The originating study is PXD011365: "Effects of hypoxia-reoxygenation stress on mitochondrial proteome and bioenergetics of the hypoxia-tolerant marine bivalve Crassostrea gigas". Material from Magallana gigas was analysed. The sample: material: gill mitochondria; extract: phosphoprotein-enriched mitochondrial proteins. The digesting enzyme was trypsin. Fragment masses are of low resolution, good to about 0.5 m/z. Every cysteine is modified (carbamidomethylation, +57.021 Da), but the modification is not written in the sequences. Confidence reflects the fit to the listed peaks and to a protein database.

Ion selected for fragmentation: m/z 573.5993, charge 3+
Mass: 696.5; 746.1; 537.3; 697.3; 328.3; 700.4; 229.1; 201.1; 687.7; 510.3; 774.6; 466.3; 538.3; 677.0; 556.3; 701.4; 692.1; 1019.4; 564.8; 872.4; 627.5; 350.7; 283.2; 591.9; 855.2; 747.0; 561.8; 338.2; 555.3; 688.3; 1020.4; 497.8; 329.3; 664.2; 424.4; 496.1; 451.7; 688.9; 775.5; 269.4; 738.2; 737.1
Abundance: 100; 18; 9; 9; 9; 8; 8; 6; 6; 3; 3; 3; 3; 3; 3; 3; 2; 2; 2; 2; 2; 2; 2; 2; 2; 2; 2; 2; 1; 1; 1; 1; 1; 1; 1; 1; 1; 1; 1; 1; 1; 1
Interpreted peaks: y3 +QYR at 466.3, y4 +A at 537.3, y5 +Y at 700.4, y5^2+ at 350.7, y11^2+ at 696.5, y12^2+ +V at 746.1, b2 +DL at 229.1, b3 +V at 328.3, b8 at 872.4, b9 +F at 1019.4, b9^2+ at 510.3, b11^2+ +YA at 627.5, a2 at 201.1, y4 isotope at 538.3, y5 isotope at 701.4, b9 isotope at 1020.4
Proposed peptides:
  DLVPDMSNFYAQYR: near certain, 99%
Elemental formula: C77H111N19O24S
Intensity explained: 77%
Cleavages seen: 6 of 13
Measured neutral mass: 1717.776 Da
Order not fixed by the main ion series: D1-L2, P4-N8, Q12-R14